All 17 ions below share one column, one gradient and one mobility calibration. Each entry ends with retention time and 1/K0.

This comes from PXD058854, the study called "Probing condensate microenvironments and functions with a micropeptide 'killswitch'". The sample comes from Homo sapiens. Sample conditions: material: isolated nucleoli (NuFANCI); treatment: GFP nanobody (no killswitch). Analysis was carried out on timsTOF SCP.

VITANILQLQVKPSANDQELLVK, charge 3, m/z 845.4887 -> 1/K0 1.039, RT 47.5 min
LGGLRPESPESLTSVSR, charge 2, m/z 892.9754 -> 1/K0 1.107, RT 30.9 min
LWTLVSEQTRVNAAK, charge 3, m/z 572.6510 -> 1/K0 0.842, RT 34.4 min
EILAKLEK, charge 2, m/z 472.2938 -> 1/K0 0.860, RT 22.0 min
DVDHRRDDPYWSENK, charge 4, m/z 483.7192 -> 1/K0 0.730, RT 15.7 min
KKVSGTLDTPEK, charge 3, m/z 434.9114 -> 1/K0 0.747, RT 11.6 min
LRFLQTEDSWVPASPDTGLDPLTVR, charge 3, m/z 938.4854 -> 1/K0 1.018, RT 51.9 min
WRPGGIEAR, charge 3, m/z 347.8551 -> 1/K0 0.696, RT 19.2 min
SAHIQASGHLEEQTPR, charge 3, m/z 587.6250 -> 1/K0 0.892, RT 15.4 min
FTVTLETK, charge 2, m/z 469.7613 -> 1/K0 0.797, RT 30.0 min
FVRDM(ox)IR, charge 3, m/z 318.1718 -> 1/K0 0.668, RT 14.4 min
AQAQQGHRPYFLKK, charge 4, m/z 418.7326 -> 1/K0 0.722, RT 13.8 min
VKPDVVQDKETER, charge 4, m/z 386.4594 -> 1/K0 0.722, RT 12.6 min
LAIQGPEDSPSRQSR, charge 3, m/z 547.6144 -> 1/K0 0.849, RT 19.3 min
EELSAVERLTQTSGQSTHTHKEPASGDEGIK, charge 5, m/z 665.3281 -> 1/K0 0.953, RT 26.6 min
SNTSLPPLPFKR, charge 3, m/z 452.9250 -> 1/K0 0.722, RT 35.7 min
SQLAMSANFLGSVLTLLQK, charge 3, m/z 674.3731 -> 1/K0 0.966, RT 64.0 min